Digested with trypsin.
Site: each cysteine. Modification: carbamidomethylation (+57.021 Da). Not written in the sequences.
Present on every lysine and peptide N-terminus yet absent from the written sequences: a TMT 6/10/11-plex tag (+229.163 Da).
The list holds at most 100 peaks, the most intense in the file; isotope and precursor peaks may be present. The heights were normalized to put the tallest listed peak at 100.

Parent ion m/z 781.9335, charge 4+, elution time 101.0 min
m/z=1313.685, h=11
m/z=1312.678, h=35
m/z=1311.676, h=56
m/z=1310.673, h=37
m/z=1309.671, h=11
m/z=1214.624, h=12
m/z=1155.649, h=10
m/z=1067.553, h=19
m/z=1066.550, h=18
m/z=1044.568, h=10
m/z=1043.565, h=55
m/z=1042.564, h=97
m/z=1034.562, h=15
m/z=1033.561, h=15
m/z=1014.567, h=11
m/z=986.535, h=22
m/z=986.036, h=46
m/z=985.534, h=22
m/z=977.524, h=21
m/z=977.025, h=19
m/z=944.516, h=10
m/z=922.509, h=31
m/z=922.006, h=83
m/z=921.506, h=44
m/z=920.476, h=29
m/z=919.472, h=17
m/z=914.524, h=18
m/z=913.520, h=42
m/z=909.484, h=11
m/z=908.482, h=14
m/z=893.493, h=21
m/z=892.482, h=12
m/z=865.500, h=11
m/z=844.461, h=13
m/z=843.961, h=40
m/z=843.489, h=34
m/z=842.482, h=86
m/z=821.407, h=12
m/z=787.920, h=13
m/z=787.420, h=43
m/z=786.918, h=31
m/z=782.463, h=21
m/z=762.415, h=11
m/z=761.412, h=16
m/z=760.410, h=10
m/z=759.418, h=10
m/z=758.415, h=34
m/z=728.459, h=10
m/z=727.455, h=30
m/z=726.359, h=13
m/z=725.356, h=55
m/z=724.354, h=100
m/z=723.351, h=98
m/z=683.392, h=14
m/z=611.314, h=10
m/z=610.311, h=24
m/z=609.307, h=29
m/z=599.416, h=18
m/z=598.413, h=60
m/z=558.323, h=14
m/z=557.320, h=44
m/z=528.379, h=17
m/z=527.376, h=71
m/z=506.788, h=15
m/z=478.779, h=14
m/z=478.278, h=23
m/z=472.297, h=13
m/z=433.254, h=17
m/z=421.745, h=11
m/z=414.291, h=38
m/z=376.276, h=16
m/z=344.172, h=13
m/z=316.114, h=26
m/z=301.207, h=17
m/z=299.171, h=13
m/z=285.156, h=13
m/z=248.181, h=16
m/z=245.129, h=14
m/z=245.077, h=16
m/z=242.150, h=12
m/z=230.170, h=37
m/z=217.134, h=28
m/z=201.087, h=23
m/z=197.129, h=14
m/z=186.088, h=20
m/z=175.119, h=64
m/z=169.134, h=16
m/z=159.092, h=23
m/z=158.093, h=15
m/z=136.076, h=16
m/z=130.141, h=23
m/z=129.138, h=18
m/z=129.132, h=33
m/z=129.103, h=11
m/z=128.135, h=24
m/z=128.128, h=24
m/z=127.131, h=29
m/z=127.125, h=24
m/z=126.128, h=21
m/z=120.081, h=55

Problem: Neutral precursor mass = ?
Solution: In daltons, 3123.705, from (m/z − 1.00728) × 4.

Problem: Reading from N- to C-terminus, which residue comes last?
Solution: Arginine (R).

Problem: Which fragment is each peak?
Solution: y1 +R at 175.119 | y4 +PVW at 557.320 | y7²⁺ +RIE at 478.278 | y12²⁺ at 758.415 | y13²⁺ +G at 786.918 | y16²⁺ +GVL at 921.506 | y17²⁺ +Q at 985.534 | b1 +A at 301.207 | b2 +L at 414.291 | b3 +L at 527.376 | b4 +A at 598.413 | b5 +E at 727.455 | b6 +D at 842.482 | b7 +A at 913.520 | b8 +E at 1042.564 | b9 +I at 1155.649 | y1-NH3 at 158.093 | y2-NH3 at 344.172 | y17-NH3²⁺ at 977.025 | y18-NH3²⁺ at 1033.561 | a8 at 1014.567 | internal-PV-CO at 169.134 | internal-QG at 186.088 | internal-PV at 197.129 | internal-AE at 201.087 | internal-IQ at 242.150 | internal-ED at 245.077 | internal-QGV at 285.156 | internal-IQG at 299.171 | internal-AED at 316.114 | immonium F at 120.081 | immonium W at 159.092 | whole tag at 230.170 | reporter at 126.128 | reporter at 127.125 | reporter at 127.131 | reporter at 128.128 | reporter at 128.135 | reporter at 129.132 | reporter at 129.138 | reporter at 130.141 | y7²⁺ isotope at 478.779 | b3 isotope at 528.379 | y4 isotope at 558.323 | b4 isotope at 599.416 | b5 isotope at 728.459 | y13²⁺ isotope at 787.420 | y13²⁺ 2nd isotope at 787.920 | b6 isotope at 843.489 | b7 isotope at 914.524 | y16²⁺ isotope at 922.006 | y16²⁺ 2nd isotope at 922.509 | y17-NH3²⁺ isotope at 977.524 | y17²⁺ isotope at 986.036 | y17²⁺ 2nd isotope at 986.535 | b8 isotope at 1043.565 | b8 2nd isotope at 1044.568

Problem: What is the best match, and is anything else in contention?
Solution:
- ALLAEDAEIQGVLGQGLFDRIEPVWR [near certain]

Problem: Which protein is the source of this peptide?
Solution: Ester cyclase (Synpcc7942_0524, Q31QW3), residues 28 to 53; number of other genes with the same peptide: 1.

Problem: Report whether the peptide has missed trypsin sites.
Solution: Total missed: 1 (after R20).